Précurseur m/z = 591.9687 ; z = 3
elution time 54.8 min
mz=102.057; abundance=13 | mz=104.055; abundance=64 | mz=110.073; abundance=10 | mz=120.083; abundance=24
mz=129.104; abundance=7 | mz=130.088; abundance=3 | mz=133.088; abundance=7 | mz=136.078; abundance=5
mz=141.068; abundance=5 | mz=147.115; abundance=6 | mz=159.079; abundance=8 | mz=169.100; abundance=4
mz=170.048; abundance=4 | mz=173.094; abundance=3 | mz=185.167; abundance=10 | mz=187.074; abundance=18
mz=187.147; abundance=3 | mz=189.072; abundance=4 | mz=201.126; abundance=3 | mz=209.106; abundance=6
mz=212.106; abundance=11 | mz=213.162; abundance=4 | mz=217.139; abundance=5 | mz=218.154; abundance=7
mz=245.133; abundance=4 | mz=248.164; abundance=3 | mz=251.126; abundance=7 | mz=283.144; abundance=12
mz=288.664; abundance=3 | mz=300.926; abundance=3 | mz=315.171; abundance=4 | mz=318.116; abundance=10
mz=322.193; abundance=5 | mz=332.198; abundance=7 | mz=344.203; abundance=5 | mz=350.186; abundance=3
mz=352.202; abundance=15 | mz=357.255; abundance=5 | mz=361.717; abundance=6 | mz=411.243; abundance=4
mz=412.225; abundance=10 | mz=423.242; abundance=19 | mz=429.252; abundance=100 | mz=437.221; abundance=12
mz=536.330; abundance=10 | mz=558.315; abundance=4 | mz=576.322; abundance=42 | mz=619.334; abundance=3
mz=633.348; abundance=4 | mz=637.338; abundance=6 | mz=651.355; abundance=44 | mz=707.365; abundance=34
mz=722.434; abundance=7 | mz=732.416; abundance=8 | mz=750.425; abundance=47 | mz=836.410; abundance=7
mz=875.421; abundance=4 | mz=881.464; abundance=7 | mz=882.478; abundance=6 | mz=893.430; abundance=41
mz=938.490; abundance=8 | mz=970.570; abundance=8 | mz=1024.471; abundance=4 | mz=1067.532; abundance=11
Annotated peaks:
102.057,imm(E)
104.055,imm(M)
110.073,imm(H)
120.083,imm(F)
129.104,y1-H2O
130.088,y1-NH3
147.115,y1
159.079,internal GE-CO
187.074,internal GE
187.147,a2
189.072,internal MG
201.126,y2-NH3
209.106,internal HA
212.106,internal PN
218.154,y2
245.133,internal FP
283.144,internal PNA
288.664,y5^2
315.171,y3-NH3
318.116,internal MGE
322.193,internal IHA
332.198,y3
352.202,b3
411.243,y4-H2O
412.225,y4-NH3
423.242,b4
429.252,y4
437.221,internal HAID
536.330,b5
576.322,y5
633.348,b6-H2O
651.355,b6
707.365,y6
722.434,a7
732.416,b7-H2O
750.425,b7
836.410,y7
875.421,y8-H2O
881.464,b8
893.430,y8
938.490,b9
1024.471,y9
1067.532,b10
Possible peptides:
1. TIHAIDVMGEMFPNAK - 99%
Modified residues: none
Calculated monoisotopic mass: 1772.8590 Da
Precursor error: +14.3 ppm
Intensity explained: 86%
Backbone bonds with an ion: 13 of 15
Organism: Carnobacterium divergens

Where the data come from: Sample conditions: material: bacterial cells; medium: meat simulation medium; time: exponential growth phase. Enzyme used for proteolysis: trypsin. Measured on Q Exactive HF-X (HCD).